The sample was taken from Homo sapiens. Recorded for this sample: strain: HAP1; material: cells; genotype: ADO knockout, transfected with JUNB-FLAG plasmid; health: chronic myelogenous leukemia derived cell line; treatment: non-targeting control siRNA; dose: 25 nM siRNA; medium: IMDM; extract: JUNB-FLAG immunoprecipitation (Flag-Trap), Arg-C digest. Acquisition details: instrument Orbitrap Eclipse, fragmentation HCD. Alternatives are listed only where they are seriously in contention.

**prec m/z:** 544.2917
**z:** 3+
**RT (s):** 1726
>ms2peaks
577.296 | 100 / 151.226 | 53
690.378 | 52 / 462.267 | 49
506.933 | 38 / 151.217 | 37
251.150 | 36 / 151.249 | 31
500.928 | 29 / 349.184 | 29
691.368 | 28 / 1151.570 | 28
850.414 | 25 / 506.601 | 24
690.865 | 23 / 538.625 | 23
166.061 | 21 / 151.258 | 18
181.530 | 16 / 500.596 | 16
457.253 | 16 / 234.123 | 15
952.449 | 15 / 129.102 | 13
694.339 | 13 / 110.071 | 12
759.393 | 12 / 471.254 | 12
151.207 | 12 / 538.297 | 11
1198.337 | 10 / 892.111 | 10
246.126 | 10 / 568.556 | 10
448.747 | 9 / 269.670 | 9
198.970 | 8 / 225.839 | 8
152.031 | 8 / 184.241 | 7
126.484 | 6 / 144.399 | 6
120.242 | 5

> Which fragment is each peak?
349.18 y3 +SSR; 462.27 y4 +I; 577.30 y5 +D; 690.38 y6 +L; 850.41 y7 +C(+57.02); 1151.57 y10 +SIT; 690.87 y12^2 +TK; 759.39 y13^2 +H; 506.60 y13^3; 251.15 b2 +IH; 471.25 b8^2; 538.30 prec-18^3; 538.63 prec-17^3; 110.07 imm H; 506.93 y13^3 iso1; 691.37 y12^2 iso1

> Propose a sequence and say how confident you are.
IHTKSITC(+57.02)LDISSR - 99%